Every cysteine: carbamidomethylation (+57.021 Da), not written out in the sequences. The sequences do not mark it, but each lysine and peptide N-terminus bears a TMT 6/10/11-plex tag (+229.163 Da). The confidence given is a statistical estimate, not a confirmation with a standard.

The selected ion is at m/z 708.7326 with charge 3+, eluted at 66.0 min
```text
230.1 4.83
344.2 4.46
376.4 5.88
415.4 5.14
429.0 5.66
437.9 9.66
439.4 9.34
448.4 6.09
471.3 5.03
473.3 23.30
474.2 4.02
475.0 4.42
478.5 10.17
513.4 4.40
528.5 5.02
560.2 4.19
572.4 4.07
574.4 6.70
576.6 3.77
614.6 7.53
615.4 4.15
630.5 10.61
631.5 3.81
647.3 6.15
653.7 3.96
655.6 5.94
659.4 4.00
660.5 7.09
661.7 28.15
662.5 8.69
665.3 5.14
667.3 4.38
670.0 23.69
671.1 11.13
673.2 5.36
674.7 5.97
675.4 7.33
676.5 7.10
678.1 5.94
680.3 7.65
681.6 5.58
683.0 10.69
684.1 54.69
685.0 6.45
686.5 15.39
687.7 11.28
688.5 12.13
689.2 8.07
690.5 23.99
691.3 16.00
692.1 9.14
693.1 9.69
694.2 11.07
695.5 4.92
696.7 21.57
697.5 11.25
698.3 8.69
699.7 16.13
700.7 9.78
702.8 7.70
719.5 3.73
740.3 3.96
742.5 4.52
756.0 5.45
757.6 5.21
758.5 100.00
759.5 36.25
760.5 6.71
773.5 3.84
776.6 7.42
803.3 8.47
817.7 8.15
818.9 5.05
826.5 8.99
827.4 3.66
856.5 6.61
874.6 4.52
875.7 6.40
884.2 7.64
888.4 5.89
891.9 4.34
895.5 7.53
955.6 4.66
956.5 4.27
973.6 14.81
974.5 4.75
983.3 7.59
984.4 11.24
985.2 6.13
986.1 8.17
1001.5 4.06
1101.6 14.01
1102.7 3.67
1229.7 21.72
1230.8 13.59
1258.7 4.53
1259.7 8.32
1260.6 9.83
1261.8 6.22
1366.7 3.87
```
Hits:
* QLTSNTVQQHPSTPK (confidence 99%)
Mods: only the fixed ones
Intensity explained: 39%
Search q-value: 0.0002
Taxon: Homo sapiens
Precursor neutral mass: 2123.176 Da
Explained peaks:
* 758.5 = y5
* 684.1 = b10++
* 759.5 = y5 M+1
* 473.3 = y2
* 1229.7 = b9
* 973.6 = b7
* 1101.6 = b8
* 1230.8 = b9 M+1
* 478.5 = b7-H2O++
* 437.9 = b6++
* 826.5 = b13++
* 884.2 = y14++
* 895.5 = y6
* 574.4 = y3
* 856.5 = b6-H2O
* 376.4 = y1
* 471.3 = b2
* 974.5 = b7 M+1
* 955.6 = b7-H2O
* 874.6 = b6
* 572.4 = b3
* 474.2 = y2 M+1
* 659.4 = b4
* 1366.7 = b10
* 773.5 = b5
* 1102.7 = b8 M+1

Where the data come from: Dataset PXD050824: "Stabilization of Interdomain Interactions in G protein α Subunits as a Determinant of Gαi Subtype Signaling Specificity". The specimen is from Homo sapiens. The protease used was trypsin. Instrument: Orbitrap Fusion; fragmentation: CID. MS2 resolution: low (0.5 m/z tolerance).